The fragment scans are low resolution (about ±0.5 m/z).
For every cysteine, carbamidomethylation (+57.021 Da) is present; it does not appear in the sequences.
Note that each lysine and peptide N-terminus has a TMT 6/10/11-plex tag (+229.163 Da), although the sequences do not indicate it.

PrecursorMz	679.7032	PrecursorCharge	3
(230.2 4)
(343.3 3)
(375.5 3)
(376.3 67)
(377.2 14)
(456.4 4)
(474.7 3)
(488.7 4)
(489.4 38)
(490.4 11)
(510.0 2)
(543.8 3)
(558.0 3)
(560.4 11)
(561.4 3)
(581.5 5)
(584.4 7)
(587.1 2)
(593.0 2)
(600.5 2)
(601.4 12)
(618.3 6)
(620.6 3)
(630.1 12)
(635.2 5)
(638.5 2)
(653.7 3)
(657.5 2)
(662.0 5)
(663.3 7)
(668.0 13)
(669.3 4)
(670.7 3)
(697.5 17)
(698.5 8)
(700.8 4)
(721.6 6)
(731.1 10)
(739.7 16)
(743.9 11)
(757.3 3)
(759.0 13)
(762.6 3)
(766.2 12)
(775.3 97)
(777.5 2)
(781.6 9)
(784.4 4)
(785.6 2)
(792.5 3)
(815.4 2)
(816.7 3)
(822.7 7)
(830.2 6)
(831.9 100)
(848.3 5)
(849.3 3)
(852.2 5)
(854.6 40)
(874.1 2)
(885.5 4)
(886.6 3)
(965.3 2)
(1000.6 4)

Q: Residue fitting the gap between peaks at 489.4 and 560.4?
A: The observed gap, 71.0, agrees with the residue mass of alanine (A), 71.0.

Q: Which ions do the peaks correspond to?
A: 343.3 b1, 376.3 y1, 377.2 y1 iso1, 456.4 b2, 489.4 y2, 490.4 y2 iso1, 560.4 y3, 561.4 y3 iso1, 584.4 b3, 697.5 b4, 698.5 b4 iso1, 739.7 b11^2+, 775.3 b12^2+, 784.4 b5, 785.6 b5 iso1, 831.9 b13^2+, 885.5 b6, 886.6 b6 iso1, 1000.6 b7

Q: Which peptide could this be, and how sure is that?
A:
1. LLQISTDCDSDALK: 0.99

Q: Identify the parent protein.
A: Histidine biosynthesis trifunctional protein (HIS4, P00815), residues 206 to 219.

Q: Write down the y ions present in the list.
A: y1, y2 and y3.

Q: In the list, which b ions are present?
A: b1, b2, b3, b4, b5, b6, b7, b11, b12 and b13.

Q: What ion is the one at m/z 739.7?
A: m/z 739.7 represents b11^2+, namely the first 11 residues (LLQISTDCDSD), charge 2+.